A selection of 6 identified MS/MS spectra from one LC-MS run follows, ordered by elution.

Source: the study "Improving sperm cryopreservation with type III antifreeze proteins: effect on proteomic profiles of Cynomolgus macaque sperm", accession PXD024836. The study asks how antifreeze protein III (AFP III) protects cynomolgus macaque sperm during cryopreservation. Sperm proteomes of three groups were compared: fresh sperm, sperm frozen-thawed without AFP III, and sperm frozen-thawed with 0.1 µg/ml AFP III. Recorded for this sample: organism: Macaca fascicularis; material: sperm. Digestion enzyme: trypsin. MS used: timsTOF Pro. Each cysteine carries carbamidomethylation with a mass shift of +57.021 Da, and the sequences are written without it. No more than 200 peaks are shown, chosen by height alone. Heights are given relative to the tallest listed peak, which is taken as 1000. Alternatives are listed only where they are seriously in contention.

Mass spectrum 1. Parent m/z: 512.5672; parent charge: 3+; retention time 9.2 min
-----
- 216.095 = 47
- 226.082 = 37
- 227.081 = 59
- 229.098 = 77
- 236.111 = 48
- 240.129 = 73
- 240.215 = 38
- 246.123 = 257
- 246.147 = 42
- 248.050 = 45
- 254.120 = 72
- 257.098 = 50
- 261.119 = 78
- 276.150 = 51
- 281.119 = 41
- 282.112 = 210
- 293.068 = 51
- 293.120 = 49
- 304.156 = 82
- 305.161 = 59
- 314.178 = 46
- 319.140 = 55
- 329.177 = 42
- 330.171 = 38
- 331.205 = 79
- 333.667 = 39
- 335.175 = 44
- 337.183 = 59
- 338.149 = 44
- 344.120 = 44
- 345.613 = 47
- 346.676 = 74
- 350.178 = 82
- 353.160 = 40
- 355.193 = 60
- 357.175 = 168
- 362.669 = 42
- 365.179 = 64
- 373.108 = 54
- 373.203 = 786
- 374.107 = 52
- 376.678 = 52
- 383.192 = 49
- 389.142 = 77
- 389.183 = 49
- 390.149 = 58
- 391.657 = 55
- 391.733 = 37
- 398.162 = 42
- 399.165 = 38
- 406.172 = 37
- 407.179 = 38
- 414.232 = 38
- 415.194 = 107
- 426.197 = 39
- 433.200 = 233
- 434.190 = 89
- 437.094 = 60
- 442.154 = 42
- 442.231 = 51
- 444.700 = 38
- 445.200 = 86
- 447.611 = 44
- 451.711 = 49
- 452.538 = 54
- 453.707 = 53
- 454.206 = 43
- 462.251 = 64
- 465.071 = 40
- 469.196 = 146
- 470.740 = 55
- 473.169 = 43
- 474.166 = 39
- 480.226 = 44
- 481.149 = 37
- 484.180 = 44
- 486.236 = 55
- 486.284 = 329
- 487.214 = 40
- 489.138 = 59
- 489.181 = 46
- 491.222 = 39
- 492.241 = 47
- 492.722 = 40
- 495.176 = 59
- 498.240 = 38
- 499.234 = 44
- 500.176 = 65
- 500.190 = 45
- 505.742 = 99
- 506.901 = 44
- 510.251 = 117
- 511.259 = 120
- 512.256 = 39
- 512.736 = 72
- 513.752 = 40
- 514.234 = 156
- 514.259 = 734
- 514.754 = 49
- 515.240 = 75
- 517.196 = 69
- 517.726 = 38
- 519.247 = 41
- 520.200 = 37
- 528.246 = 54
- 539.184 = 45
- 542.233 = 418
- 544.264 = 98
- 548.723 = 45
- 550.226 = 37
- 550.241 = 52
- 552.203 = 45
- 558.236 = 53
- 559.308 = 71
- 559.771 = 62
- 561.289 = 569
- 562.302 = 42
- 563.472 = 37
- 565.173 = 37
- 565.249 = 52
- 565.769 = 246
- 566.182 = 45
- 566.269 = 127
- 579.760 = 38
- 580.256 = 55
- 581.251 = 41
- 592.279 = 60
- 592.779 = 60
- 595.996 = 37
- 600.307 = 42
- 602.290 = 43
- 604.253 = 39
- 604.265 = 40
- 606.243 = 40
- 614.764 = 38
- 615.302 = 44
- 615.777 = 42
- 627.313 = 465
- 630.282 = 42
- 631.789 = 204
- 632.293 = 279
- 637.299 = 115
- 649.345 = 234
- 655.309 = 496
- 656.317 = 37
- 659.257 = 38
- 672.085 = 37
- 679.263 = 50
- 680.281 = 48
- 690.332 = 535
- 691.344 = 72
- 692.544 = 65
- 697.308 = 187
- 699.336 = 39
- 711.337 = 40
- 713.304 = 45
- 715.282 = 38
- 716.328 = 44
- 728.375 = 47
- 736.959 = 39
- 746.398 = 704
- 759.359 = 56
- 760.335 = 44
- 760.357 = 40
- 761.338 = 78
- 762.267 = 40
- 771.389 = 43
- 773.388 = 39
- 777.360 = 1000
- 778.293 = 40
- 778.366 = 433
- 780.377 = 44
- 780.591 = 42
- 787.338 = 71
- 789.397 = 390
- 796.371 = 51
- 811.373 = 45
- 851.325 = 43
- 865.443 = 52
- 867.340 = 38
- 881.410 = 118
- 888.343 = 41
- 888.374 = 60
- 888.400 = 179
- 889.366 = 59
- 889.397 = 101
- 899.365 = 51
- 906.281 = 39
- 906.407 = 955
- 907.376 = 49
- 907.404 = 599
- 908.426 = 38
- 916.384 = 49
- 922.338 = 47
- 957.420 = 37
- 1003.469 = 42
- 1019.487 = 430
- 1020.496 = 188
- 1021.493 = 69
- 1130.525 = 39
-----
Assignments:
a2: 246.123
y2: 304.156
internal LDQ: 357.175
b3: 389.142
y6^2: 389.183
y3-H2O: 415.194
y3: 433.200
y7-H2O^2: 444.700
y7-NH3^2: 445.200
y7^2: 453.707
y7^2 isotope: 454.206
b4-NH3: 500.176
y8^2: 510.251
b4: 517.196
y4-NH3: 544.264
y4: 561.289
y9-NH3^2: 565.769
y9-NH3^2 isotope: 566.269
a5: 602.290
b5: 630.282
y10^2: 631.789
y10^2 isotope: 632.293
y5: 690.332
y6-H2O: 759.359
y6-NH3: 760.335
y6-H2O isotope: 760.357
y6: 777.360
y6 isotope: 778.366
y7-H2O: 888.400
y7-NH3: 889.366
y7-H2O isotope: 889.397
y7: 906.407
y7 isotope: 907.404
y8: 1019.487
y8 isotope: 1020.496
y8 2nd isotope: 1021.493
y9-NH3: 1130.525
Peptide: CLDQLESEKEER (99%)
Theoretical neutral mass: 1534.6933 Da
Precursor mass error: -8.8 ppm
Explained intensity: 38%
Bonds covered: 9 of 11

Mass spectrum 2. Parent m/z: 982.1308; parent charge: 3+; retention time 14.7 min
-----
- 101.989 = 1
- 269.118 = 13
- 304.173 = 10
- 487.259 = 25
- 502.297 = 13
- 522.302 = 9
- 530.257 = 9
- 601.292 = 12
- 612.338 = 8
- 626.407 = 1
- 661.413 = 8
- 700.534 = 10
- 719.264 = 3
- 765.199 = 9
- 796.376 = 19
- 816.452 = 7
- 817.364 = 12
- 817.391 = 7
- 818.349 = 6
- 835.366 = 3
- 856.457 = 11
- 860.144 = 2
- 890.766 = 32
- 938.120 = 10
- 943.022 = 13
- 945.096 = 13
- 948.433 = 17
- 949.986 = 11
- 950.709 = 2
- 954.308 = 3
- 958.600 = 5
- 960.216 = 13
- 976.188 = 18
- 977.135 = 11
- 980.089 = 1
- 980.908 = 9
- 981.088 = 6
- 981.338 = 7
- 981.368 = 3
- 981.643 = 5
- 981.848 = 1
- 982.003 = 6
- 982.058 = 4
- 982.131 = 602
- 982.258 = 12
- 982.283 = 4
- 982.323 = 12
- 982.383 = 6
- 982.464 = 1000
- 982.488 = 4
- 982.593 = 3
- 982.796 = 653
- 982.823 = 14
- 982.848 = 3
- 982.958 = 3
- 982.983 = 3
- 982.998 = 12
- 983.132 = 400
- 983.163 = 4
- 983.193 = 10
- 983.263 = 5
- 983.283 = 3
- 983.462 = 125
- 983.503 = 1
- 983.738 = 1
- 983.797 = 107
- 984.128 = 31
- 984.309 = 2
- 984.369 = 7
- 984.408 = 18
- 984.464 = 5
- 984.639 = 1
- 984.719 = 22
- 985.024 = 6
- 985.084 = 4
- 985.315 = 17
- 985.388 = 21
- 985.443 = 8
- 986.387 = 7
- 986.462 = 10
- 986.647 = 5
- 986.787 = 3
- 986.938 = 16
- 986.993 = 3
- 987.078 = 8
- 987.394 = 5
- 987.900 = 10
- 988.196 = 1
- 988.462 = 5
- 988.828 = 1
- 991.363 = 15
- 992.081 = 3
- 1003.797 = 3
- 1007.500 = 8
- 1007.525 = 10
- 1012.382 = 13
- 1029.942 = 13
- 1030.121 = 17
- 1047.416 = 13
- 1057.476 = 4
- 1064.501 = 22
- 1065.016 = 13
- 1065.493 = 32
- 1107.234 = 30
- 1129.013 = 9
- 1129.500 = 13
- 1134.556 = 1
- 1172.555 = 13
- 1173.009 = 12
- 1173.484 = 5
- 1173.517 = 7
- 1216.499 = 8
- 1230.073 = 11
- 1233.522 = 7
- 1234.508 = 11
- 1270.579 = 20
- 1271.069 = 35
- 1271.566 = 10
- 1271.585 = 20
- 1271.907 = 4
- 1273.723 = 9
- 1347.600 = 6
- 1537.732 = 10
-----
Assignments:
y4: 487.259
b4: 502.297
y5: 601.292
b7: 816.452
y7: 817.391
b16^2: 856.457
y17-H2O^2: 948.433
precursor^3: 982.131
y9: 1047.416
b20^2: 1064.501
y21^2: 1129.013
b22^2: 1172.555
y11-NH3: 1216.499
y11: 1233.522
y24^2: 1270.579
Peptide: IYKPVSQAGSQQSSHLSVDDSENPSQR (90%)
Theoretical neutral mass: 2943.3959 Da
Precursor mass error: -8.6 ppm
Explained intensity: 20%
Bonds covered: 9 of 26

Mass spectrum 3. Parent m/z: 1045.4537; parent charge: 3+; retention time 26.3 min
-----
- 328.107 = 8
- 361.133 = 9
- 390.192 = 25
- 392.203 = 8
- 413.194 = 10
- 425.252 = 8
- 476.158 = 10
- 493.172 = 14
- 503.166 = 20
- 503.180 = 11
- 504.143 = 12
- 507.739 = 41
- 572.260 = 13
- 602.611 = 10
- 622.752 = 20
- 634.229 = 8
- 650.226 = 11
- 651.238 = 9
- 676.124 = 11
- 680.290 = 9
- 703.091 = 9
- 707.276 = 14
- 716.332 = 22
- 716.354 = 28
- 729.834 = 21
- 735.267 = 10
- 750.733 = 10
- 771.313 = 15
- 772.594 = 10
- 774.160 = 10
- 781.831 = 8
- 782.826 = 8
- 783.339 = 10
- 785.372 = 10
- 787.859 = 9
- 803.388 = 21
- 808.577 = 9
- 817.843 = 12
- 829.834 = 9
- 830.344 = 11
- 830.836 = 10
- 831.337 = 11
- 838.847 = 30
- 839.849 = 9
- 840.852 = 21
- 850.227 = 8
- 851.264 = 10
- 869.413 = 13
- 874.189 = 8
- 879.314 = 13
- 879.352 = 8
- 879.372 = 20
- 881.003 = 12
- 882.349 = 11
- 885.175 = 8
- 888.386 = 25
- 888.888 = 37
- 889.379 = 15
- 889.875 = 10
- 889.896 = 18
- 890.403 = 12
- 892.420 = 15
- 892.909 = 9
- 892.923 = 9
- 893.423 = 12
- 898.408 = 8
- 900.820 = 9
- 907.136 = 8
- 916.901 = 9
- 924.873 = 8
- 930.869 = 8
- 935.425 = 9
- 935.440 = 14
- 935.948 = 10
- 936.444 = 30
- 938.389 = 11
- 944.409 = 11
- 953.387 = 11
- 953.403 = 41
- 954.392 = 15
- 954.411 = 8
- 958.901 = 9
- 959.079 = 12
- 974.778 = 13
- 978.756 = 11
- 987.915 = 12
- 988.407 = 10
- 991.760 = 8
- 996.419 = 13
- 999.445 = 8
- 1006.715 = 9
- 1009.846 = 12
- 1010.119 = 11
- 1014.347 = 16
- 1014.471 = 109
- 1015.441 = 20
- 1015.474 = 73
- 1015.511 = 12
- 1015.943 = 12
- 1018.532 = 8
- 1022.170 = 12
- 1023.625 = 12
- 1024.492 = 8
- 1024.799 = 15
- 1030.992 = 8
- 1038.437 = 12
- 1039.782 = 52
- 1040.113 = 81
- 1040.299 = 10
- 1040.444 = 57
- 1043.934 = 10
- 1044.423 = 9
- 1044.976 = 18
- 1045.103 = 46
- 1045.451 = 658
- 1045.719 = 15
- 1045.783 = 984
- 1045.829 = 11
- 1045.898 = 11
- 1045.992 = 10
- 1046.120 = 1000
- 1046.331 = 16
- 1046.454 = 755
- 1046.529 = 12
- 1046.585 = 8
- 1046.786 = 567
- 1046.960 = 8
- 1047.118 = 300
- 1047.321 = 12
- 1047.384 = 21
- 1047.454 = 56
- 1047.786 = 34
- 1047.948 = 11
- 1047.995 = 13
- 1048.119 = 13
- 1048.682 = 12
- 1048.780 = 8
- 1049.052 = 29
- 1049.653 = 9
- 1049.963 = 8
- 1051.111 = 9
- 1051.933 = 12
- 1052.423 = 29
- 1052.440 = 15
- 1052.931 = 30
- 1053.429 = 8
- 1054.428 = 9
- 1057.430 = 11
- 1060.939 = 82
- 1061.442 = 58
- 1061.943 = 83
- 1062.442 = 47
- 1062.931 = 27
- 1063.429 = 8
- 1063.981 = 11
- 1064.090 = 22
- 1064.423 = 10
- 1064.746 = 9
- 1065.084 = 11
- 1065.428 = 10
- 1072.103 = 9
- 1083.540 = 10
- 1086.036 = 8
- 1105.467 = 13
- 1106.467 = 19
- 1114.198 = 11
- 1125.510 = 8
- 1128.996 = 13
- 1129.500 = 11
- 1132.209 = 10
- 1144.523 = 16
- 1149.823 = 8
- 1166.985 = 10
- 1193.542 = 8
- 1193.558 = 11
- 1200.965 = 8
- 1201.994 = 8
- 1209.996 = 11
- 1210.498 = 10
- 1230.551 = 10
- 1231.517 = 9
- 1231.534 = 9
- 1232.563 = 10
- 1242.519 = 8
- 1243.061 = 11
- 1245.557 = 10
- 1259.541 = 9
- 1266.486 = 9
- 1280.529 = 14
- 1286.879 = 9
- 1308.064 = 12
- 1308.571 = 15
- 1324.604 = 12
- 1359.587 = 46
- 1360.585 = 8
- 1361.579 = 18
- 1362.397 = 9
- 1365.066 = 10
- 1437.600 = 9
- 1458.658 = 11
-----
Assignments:
y3: 390.192
b4-H2O: 503.180
y9^2: 507.739
y10^2: 572.260
b5: 650.226
y12^2: 680.290
y6: 716.354
y13^2: 729.834
b13^2: 781.831
y7-H2O: 785.372
y7: 803.388
b14-H2O^2: 829.834
b14-NH3^2: 830.344
b14^2: 838.847
b7: 879.372
b15^2: 888.386
b15^2 isotope: 888.888
y17^2: 935.440
y17^2 isotope: 935.948
b16-NH3^2: 944.409
b17-NH3^2: 987.915
b17^2: 996.419
y9: 1014.471
y18^2: 1015.441
y9 isotope: 1015.474
y18^2 isotope: 1015.943
precursor-NH3^3: 1039.782
precursor-NH3^3 isotope: 1040.113
precursor-NH3^3 2nd isotope: 1040.444
precursor^3: 1045.451
precursor^3 isotope: 1045.783
b18-H2O^2: 1051.933
b18-NH3^2: 1052.423
b18-H2O^2 isotope: 1052.440
b18-NH3^2 isotope: 1052.931
b18-NH3^2 2nd isotope: 1053.429
b18^2: 1060.939
b18^2 isotope: 1061.442
b18^2 2nd isotope: 1061.943
b18^2 3rd isotope: 1062.442
b9: 1105.467
y10-H2O: 1125.510
b21^2: 1209.996
b21^2 isotope: 1210.498
y11: 1230.551
y22^2: 1243.061
y12: 1359.587
y12 isotope: 1360.585
y13: 1458.658
Peptide: CCSLETKPECSPLNVESEPNSPQTQDK (90%)
Theoretical neutral mass: 3133.3638 Da
Precursor mass error: -7.8 ppm
Explained intensity: 40%
Bonds covered: 13 of 26

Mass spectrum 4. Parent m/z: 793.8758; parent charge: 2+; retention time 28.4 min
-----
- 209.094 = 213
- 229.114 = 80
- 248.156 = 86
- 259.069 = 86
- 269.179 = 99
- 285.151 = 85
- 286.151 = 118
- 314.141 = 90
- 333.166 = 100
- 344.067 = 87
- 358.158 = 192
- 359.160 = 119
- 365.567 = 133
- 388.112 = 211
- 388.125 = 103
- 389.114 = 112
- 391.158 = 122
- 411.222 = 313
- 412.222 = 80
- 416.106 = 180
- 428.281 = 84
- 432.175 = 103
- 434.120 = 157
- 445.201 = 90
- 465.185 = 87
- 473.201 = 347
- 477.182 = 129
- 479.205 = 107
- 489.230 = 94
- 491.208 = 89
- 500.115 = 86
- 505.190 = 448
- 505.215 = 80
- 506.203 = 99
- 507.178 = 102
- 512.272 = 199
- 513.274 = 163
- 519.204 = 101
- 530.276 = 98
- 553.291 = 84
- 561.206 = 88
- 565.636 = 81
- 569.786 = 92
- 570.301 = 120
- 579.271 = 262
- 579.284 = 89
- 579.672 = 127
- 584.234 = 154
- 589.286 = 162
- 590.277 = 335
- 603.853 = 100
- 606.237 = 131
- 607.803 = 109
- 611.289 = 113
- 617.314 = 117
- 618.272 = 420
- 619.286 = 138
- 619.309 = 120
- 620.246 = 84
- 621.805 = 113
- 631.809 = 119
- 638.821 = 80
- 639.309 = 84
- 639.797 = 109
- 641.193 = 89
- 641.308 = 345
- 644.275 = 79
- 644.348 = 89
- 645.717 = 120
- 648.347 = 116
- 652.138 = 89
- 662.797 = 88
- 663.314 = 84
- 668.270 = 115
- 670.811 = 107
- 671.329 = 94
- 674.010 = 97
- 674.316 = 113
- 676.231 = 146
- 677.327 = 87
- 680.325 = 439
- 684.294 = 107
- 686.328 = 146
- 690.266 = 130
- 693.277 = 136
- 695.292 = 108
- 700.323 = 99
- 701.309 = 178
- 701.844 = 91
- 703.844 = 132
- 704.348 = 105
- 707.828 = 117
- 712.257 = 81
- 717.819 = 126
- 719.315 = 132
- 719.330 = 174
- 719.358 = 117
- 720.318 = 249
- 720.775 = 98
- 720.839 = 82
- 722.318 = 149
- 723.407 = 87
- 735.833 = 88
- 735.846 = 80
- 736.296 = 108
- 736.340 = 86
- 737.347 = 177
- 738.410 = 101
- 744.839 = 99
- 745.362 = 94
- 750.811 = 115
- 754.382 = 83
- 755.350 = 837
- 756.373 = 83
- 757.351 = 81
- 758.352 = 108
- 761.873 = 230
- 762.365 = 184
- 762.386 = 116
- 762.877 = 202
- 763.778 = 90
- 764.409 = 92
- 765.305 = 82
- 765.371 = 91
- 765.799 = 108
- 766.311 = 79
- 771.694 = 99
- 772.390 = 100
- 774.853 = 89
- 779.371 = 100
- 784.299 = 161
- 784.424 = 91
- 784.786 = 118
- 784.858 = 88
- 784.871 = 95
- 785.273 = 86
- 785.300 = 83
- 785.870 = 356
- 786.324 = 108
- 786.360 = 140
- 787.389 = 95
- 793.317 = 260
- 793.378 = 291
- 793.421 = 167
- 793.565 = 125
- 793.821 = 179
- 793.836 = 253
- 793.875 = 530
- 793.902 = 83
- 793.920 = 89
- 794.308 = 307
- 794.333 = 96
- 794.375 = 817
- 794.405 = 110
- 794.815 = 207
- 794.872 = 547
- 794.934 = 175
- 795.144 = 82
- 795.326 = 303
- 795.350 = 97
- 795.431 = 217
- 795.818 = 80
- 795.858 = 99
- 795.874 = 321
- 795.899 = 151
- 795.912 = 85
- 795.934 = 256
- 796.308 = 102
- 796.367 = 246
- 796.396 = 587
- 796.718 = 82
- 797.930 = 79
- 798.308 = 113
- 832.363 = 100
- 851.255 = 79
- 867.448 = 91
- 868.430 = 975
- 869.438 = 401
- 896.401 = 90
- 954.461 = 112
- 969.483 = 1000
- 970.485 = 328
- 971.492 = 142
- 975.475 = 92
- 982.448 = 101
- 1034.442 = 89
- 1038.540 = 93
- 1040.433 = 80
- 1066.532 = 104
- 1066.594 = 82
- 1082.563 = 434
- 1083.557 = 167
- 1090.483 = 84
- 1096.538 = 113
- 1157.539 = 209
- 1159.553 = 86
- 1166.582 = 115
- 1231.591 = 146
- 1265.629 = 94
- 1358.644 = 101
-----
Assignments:
b2: 229.114
y2: 248.156
b3: 358.158
y3: 411.222
y3 isotope: 412.222
b4: 505.190
y4: 512.272
internal EEM[+15.9949]L: 519.204
a5: 590.277
b5: 618.272
y5: 641.308
y11-H2O^2: 670.811
b6-H2O: 701.309
b6: 719.330
y12-NH3^2: 735.833
y12-NH3^2 isotope: 736.340
y6-H2O: 737.347
y6: 755.350
precursor-H2O^2: 784.871
precursor^2: 793.875
y7: 868.430
y7 isotope: 869.438
y8: 969.483
y8 isotope: 970.485
y8 2nd isotope: 971.492
y9: 1082.563
y9 isotope: 1083.557
y11: 1358.644
Peptide: VEEM[+15.9949]LTLNETYTK (99%)
Theoretical neutral mass: 1585.7545 Da
Precursor mass error: -11.0 ppm
Explained intensity: 27%
Bonds covered: 10 of 12

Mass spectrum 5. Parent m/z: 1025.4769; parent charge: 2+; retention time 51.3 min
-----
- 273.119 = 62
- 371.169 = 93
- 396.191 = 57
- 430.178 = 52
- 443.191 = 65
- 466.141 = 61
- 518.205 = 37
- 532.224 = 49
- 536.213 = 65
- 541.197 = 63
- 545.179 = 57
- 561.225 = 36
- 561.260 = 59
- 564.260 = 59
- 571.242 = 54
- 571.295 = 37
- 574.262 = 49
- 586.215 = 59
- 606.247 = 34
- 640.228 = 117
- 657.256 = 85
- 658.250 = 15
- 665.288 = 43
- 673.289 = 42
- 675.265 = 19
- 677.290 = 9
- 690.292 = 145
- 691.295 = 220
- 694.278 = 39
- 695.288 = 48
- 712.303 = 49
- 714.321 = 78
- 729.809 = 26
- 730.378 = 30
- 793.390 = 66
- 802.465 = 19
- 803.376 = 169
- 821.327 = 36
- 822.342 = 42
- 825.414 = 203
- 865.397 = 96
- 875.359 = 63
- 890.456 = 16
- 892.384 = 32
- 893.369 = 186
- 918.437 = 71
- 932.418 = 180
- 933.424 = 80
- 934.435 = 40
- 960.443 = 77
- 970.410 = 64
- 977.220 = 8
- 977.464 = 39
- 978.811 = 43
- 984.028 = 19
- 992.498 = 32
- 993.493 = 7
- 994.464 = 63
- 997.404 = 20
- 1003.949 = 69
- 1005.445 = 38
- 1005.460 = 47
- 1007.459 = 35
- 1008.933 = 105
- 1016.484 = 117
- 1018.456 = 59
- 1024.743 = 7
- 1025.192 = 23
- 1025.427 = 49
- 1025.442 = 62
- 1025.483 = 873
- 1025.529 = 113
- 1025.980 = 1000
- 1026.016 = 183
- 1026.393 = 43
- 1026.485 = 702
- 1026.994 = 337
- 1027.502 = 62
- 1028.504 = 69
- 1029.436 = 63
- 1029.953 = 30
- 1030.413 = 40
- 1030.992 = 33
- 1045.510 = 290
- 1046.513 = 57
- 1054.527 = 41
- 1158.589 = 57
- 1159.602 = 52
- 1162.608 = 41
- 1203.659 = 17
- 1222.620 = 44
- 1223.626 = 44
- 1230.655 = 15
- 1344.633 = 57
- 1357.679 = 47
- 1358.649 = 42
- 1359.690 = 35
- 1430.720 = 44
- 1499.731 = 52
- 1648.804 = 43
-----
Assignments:
b4-H2O: 430.178
y4: 561.260
y9-NH3^2: 571.295
y5-NH3: 673.289
b7-H2O: 675.265
y5: 690.292
y14-NH3^2: 793.390
y6: 803.376
b8: 821.327
b9-NH3: 875.359
b9: 892.384
y7: 932.418
y7 isotope: 933.424
y7 2nd isotope: 934.435
a10: 977.464
b10: 1005.460
precursor-H2O^2: 1016.484
precursor^2: 1025.483
precursor^2 isotope: 1025.980
precursor^2 2nd isotope: 1026.485
precursor^2 3rd isotope: 1026.994
y8-NH3: 1028.504
y8: 1045.510
y8 isotope: 1046.513
y9: 1158.589
y11: 1357.679
Peptide: SQTMSSAQALLELEEQER (90%)
Theoretical neutral mass: 2048.9684 Da
Precursor mass error: -14.2 ppm
Explained intensity: 53%
Bonds covered: 8 of 17

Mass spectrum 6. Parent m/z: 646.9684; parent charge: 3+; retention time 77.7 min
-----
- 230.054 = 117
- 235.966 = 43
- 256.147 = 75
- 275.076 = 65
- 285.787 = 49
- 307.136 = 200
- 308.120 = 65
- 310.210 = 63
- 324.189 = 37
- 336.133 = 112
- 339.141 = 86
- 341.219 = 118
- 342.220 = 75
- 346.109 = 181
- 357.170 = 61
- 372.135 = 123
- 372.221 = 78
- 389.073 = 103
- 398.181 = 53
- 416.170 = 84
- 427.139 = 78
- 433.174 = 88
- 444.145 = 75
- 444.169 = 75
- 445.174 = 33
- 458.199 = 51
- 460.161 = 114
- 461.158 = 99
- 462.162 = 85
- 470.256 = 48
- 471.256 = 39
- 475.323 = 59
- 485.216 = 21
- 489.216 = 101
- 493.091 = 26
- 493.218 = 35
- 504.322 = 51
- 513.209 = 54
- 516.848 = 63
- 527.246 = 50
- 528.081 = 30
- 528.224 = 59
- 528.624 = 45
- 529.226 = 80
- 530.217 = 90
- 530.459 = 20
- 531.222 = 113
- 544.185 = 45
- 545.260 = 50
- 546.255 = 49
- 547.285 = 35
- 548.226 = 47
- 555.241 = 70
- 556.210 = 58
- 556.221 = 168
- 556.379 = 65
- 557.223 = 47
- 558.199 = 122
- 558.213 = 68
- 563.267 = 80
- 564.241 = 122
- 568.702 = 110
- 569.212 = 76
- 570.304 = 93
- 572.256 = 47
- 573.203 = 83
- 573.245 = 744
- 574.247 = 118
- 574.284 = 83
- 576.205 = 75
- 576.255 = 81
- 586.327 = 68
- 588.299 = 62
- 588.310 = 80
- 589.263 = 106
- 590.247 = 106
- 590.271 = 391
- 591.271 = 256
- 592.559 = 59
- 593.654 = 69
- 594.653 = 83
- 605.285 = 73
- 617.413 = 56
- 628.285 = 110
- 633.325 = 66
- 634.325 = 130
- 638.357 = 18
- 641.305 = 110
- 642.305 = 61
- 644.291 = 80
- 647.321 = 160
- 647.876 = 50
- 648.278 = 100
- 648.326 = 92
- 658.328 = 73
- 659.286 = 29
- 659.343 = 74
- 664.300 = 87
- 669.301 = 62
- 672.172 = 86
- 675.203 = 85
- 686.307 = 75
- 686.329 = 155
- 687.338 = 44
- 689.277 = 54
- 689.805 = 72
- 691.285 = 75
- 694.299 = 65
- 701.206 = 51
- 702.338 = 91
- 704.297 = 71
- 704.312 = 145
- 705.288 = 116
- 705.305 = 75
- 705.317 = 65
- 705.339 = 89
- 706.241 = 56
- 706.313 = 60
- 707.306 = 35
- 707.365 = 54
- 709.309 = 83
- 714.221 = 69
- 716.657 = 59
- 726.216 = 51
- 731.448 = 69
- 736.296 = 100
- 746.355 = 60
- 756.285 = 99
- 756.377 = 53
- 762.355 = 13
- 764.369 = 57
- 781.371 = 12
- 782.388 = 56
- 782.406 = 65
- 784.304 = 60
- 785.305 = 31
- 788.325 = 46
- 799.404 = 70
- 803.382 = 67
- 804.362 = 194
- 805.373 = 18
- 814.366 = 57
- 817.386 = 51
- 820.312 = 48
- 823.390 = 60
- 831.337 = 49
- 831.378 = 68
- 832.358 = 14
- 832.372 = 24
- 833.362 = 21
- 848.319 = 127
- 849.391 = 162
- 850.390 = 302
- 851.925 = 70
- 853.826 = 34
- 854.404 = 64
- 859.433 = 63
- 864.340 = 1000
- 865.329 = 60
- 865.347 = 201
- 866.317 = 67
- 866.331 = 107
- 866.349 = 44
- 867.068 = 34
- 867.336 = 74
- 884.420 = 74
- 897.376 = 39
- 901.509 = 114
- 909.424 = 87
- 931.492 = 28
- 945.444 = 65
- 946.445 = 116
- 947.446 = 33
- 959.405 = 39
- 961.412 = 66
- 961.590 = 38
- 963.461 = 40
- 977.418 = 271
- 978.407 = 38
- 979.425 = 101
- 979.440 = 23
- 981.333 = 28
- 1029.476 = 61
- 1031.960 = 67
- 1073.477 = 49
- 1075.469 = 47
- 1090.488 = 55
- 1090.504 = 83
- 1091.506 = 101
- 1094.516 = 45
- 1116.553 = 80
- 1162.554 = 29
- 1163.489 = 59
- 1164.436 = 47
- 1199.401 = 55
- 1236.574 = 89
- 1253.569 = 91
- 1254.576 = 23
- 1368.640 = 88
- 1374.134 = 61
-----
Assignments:
y2: 307.136
internal ENI: 357.170
internal NPW: 398.181
internal PWC: 444.169
internal PWC isotope: 445.174
b4: 460.161
internal ENIL: 470.256
internal LCNP: 485.216
y7^2: 489.216
y3: 493.218
b5-H2O: 555.241
b5-NH3: 556.221
b5-NH3 isotope: 557.223
y4-H2O: 572.256
b5: 573.245
b5 isotope: 574.247
y4: 590.271
y4 isotope: 591.271
b6-NH3: 669.301
b6: 686.329
b6 isotope: 687.338
y5: 704.312
y5 isotope: 705.317
b7-H2O: 831.378
b7-NH3: 832.358
b7: 849.391
y6: 864.340
y6 isotope: 865.347
y6 2nd isotope: 866.349
b8-NH3: 945.444
y7: 977.418
y8-NH3: 1073.477
y8: 1090.504
y8 isotope: 1091.506
y9: 1253.569
y9 isotope: 1254.576
Peptide: SEENILYLLCNPWCK (99%)
Theoretical neutral mass: 1937.9016 Da
Precursor mass error: -9.4 ppm
Explained intensity: 31%
Bonds covered: 10 of 14